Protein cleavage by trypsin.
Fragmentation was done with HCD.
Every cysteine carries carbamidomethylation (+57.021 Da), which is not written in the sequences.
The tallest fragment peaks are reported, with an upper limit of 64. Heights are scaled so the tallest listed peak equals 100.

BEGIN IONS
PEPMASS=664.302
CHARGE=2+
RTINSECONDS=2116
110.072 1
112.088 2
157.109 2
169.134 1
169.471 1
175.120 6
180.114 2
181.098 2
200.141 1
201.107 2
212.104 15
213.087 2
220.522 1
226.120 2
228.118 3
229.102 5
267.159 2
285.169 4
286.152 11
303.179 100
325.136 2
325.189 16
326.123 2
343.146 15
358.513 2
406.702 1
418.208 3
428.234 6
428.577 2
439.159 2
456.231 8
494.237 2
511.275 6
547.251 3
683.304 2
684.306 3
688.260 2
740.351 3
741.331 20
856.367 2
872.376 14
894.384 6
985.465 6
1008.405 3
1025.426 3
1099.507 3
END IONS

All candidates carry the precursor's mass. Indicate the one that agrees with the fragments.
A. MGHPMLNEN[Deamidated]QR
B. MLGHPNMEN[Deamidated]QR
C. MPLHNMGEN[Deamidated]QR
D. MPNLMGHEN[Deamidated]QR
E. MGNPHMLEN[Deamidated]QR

D fits best. Tally of matched b and y ions: 6 for A, 5 for B, 7 for C, 13 for D and 5 for E.

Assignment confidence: almost certain, 99%
Peak labels:
175.120 y1
303.179 y2
418.208 y3
547.251 y4
684.306 y5
741.331 y6
872.376 y7
985.465 y8
1099.507 y9
229.102 b2
343.146 b3
456.231 b4
1025.426 b9
157.109 y1-18
285.169 y2-18
286.152 y2-17
325.136 b3-18
326.123 b3-17
1008.405 b9-17
201.107 a2
428.234 a4
212.104 internal PN
325.189 internal PNL
439.159 internal GHEN[Deamidated]
110.072 Imm-H
112.088 Imm-R-17